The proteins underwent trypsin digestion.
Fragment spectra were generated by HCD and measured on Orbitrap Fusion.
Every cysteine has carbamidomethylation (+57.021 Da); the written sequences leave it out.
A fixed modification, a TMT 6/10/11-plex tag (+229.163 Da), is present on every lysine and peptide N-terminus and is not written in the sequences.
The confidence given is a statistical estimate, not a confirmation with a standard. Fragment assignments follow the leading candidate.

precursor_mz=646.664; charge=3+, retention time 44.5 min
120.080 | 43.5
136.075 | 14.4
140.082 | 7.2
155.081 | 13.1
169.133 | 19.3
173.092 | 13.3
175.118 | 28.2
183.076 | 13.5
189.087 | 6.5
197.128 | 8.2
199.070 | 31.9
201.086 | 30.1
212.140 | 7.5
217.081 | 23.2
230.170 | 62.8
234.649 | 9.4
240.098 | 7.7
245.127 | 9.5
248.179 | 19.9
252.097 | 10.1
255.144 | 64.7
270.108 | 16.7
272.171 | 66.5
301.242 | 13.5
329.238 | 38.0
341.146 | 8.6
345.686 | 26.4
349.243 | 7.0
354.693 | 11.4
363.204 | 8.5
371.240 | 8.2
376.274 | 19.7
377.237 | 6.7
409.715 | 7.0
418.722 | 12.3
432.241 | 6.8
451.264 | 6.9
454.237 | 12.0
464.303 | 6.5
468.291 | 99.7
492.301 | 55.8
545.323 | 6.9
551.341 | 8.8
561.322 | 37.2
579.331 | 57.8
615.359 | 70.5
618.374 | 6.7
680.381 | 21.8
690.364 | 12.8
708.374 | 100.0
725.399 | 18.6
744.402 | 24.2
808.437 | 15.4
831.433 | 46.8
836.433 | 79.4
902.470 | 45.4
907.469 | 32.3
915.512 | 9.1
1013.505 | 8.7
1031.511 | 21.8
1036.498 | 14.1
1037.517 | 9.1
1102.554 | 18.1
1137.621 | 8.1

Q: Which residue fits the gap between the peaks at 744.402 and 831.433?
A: Here the gap is 87.031, a match for serine (S) with its residue mass of 87.032.

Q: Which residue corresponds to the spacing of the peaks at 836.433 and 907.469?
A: Here the gap is 71.036, a match for alanine (A) with its residue mass of 71.037.

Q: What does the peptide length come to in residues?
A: Residue count: 15.

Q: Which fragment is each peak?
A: 120.080 = immonium F, 136.075 = immonium Y, 169.133 = int PV-CO, 173.092 = int AE-CO, 175.118 = y1, 183.076 = int AE-H2O, 189.087 = int SE-CO, 197.128 = int PV, 199.070 = int SE-H2O, 201.086 = int AE, 217.081 = int SE, 230.170 = intact tag, 234.649 = y4^2, 245.127 = int FP, 255.144 = y2-NH3, 272.171 = y2, 301.242 = a1, 329.238 = b1, 371.240 = y3, 451.264 = y4-NH3, 464.303 = a2, 468.291 = y4, 492.301 = b2, 551.341 = a3, 561.322 = b3-H2O, 579.331 = b3, 615.359 = y5, 680.381 = a4, 690.364 = b4-H2O, 708.374 = b4, 744.402 = y6, 808.437 = a5, 831.433 = y7, 836.433 = b5, 902.470 = y8, 907.469 = b6, 1013.505 = y9-H2O, 1031.511 = y9, 1102.554 = y10

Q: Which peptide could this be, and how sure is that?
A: VYSEQAEASEFPVPR [confident, 99%]

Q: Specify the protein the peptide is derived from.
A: 3'-5' exoribonuclease HELZ2 (HELZ2, Q9BYK8), residues 2491 to 2505.

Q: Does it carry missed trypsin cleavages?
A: Zero.

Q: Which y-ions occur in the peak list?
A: y1, y2, y3, y4, y5, y6, y7, y8, y9 and y10.

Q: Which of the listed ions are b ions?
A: b1, b2, b3, b4, b5 and b6.